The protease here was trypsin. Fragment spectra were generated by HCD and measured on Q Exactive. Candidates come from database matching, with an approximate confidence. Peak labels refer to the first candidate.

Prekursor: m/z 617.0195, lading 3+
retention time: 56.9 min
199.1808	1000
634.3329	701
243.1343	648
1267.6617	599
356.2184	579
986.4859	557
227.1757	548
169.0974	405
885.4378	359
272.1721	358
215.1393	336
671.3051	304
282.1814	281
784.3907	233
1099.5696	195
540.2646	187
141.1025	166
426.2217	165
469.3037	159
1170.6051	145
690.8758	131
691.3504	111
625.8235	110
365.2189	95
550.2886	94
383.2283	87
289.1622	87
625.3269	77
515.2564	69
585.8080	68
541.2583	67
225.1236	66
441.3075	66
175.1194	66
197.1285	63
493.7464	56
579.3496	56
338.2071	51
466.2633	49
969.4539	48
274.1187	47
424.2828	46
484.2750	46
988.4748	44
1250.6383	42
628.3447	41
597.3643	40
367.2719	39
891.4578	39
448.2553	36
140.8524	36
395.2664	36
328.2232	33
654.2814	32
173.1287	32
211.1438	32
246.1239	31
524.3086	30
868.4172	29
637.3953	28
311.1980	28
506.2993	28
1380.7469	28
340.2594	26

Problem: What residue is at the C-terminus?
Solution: Arginine (R).

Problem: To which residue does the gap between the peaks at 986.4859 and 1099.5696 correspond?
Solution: Here the gap is 113.0837, a match for leucine or isoleucine (L/I) with its residue mass of 113.0841.

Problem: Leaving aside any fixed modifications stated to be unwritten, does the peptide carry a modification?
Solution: Negative.

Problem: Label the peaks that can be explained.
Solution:
ion	m/z
y1 +R	175.12
y2 +N	289.16
y3 +H	426.22
y4 +N	540.26
y5 +M	671.31
y6 +L	784.39
y7 +T	885.44
y8 +T	986.49
y8++	493.75
y9 +L	1099.57
y9++	550.29
y10 +A	1170.61
y10++	585.81
y11 +P	1267.66
y11++	634.33
y12 +L	1380.75
y12++	690.88
b2 +IL	227.18
b3 +E	356.22
b4 +L	469.30
y5-NH3	654.28
y7-NH3	868.42
y8-NH3	969.45
y11-NH3	1250.64
y11-H2O++	625.33
y11-NH3++	625.82
b3-H2O	338.21
a2	199.18
a3	328.22
a4	441.31
int PA-CO	141.10
int PA	169.10
int LT-H2O	197.13
int LP	211.14
int LT	215.14
int LE-H2O	225.12
int LE	243.13
int LPA	282.18
int PALT	383.23
int LLPA	395.27
int PALTT	484.28
int PALTTL	597.36

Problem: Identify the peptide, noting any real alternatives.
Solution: ILELLPALTTLMNHNR
Confidence: 0.99

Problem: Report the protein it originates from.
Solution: Fibrillin-1 (Fbn1, Q61554), residues 2779 to 2794.

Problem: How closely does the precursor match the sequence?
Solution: The calculated value is m/z 617.0170, and the resulting error is +4.1 ppm.